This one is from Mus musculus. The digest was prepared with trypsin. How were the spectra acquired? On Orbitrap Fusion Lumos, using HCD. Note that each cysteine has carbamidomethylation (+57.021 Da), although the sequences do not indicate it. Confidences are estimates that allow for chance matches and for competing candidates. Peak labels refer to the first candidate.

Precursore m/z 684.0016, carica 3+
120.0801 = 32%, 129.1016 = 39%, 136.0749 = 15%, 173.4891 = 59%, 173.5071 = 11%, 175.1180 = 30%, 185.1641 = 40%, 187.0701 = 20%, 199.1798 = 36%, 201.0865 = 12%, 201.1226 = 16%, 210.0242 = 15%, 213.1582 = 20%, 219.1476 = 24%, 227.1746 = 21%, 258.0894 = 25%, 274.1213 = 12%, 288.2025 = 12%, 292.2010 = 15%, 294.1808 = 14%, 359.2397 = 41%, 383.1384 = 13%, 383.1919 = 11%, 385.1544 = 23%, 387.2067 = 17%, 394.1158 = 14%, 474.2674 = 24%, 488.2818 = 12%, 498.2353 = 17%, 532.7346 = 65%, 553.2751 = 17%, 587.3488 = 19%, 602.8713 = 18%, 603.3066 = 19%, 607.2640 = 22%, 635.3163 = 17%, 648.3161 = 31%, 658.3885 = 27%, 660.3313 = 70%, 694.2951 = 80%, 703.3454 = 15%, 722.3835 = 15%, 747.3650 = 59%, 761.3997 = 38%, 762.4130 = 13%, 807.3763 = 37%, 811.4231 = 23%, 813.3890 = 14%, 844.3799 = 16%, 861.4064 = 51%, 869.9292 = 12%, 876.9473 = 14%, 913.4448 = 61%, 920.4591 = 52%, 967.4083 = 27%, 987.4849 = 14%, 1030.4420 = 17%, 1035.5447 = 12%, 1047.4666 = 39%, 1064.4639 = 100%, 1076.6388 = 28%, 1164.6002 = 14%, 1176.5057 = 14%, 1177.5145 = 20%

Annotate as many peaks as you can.
* 175.1180 = y(1) +R
* 288.2025 = y(2) +L
* 359.2397 = y(3) +A
* 474.2674 = y(4) +D
* 603.3066 = y(5) +E
* 660.3313 = y(6) +G
* 747.3650 = y(7) +S
* 861.4064 = y(8) +N
* 1047.4666 = y(10) +GE
* 1176.5057 = y(11) +E
* 648.3161 = b(5)
* 761.3997 = b(6) +L
* 844.3799 = y(8)-NH3
* 1030.4420 = y(10)-NH3
* 219.1476 = a(2)
* 387.2067 = int CLL
* 120.0801 = Imm-F
* 1177.5145 = y(11) isotope

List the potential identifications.
VFQCLLIEGENSGEDALR [confident, 99%]
Probably co-isolated: EAMSLVENLPCISCASNR, charge 3, m/z 684.32; its peaks: b(2) 201.0865, y(5) 607.2640, y(6) 694.2951, y(7) 807.3763, y(8) 967.4083, b(9) 987.4849, y(9) 1064.4639